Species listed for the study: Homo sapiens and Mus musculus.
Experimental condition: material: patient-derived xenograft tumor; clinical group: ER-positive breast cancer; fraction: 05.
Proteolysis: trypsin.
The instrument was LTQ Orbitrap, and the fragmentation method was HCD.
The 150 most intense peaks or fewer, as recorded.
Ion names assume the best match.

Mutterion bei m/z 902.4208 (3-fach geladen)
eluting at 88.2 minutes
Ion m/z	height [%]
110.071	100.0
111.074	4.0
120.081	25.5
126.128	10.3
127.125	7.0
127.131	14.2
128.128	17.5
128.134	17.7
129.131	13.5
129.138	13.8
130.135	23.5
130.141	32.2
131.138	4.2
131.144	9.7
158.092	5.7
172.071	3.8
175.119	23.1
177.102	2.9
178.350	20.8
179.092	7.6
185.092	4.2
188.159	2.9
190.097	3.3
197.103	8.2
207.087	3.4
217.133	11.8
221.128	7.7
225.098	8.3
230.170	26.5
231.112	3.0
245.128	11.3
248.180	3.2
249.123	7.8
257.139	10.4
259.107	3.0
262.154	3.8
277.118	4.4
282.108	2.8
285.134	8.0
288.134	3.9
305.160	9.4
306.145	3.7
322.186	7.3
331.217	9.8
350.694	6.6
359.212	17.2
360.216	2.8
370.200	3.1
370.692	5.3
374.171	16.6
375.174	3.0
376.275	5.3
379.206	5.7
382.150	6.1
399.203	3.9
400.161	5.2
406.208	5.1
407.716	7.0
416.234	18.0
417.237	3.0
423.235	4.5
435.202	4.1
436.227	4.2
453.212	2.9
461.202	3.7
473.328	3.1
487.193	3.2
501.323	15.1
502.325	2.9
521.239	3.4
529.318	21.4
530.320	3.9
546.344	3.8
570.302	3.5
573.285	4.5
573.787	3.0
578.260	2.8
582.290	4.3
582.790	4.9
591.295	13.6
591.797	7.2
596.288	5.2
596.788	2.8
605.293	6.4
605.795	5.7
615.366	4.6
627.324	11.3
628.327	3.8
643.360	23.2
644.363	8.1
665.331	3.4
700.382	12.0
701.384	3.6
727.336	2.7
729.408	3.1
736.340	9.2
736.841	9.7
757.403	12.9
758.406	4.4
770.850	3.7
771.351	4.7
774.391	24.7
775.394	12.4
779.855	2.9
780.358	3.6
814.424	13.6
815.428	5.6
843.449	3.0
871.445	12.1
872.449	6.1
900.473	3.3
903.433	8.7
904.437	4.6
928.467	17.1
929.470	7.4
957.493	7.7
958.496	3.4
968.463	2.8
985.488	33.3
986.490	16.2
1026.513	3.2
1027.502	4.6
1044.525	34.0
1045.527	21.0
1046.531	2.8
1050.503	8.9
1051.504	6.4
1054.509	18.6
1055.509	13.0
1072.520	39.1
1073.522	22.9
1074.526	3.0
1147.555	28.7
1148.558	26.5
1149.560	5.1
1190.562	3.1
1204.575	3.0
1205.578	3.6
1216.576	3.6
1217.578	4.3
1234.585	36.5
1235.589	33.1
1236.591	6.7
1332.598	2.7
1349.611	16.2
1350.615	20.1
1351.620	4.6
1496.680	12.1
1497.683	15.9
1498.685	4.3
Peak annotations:
y1 +R	175.119
y2 +F	322.186
y3 +T	423.235
y4 +F	570.302
y5 +G	627.324
y6 +F	774.391
y8 +FE	1050.503
y9 +P	1147.555
y10 +S	1234.585
y11 +D	1349.611
y12 +F	1496.680
b1 +(+229.16)-E	359.212
b2 +G	416.234
b3 +L	529.318
b4 +N	643.360
b5 +G	700.382
b6 +G	757.403
b7 +G	814.424
b8 +G	871.445
b9 +G	928.467
b10 +G	985.488
b11 +S	1072.520
b12^2+ +H	605.293
b14^2+ +FD	736.340
b15^2+ +S	779.855
y1-NH3	158.092
y2-NH3	305.160
y3-NH3	406.208
y10-H2O	1216.576
y11-NH3	1332.598
b10-NH3	968.463
b11-H2O	1054.509
b12-H2O^2+	596.288
b14-H2O^2+	727.336
b15-H2O^2+	770.850
a1	331.217
a3	501.323
a4	615.366
a6	729.408
a8	843.449
a9	900.473
a10	957.493
a11	1044.525
internal NG	172.071
internal SP	185.092
internal SH-CO	197.103
internal SH-H2O	207.087
internal PF-CO	217.133
internal FT-CO	221.128
internal SH	225.098
internal FT-H2O	231.112
internal PF	245.128
internal FT	249.123
internal HF-CO	257.139
internal FE-H2O	259.107
internal FE	277.118
internal HF	285.134
internal GFT-H2O	288.134
internal GFT	306.145
internal PFE	374.171
internal HFD	400.161
internal FGFT	453.212
internal SPFE	461.202
internal SHFD	487.193
internal PFEF	521.239
internal PFEFG	578.260
imm H	110.071
imm F	120.081
cleaved tag	230.170
tag reporter	126.128
tag reporter	127.125
tag reporter	127.131
tag reporter	128.128
tag reporter	128.134
tag reporter	129.131
tag reporter	129.138
tag reporter	130.135
tag reporter	130.141
tag reporter	131.138
tag reporter	131.144
imm H M+1	111.074
b1 M+1	360.216
internal PFE M+1	375.174
b2 M+1	417.237
a3 M+1	502.325
b3 M+1	530.320
b12-H2O^2+ M+1	596.788
b12^2+ M+1	605.795
y5 M+1	628.327
b4 M+1	644.363
b5 M+1	701.384
b14^2+ M+1	736.841
b6 M+1	758.406
b15-H2O^2+ M+1	771.351
y6 M+1	775.394
b15^2+ M+1	780.358
b7 M+1	815.428
b8 M+1	872.449
b9 M+1	929.470
a10 M+1	958.496
b10 M+1	986.490
a11 M+1	1045.527
a11 M+2	1046.531
y8 M+1	1051.504
b11-H2O M+1	1055.509
b11 M+1	1073.522
b11 M+2	1074.526
y9 M+1	1148.558
y9 M+2	1149.560
y10-H2O M+1	1217.578
y10 M+1	1235.589
y10 M+2	1236.591
y11 M+1	1350.615
y11 M+2	1351.620
y12 M+1	1497.683
y12 M+2	1498.685
ID: (+229.16)-EGLNGGGGGGSHFDSPFEFGFTFR
How sure: near certain
PTMs: a TMT 6/10/11-plex tag on the N-terminus | Calculated monoisotopic mass: 2704.2509 Da | Bonds covered: 22 of 23 | Protein's organism: Homo sapiens | Neutral mass: 2704.241 Da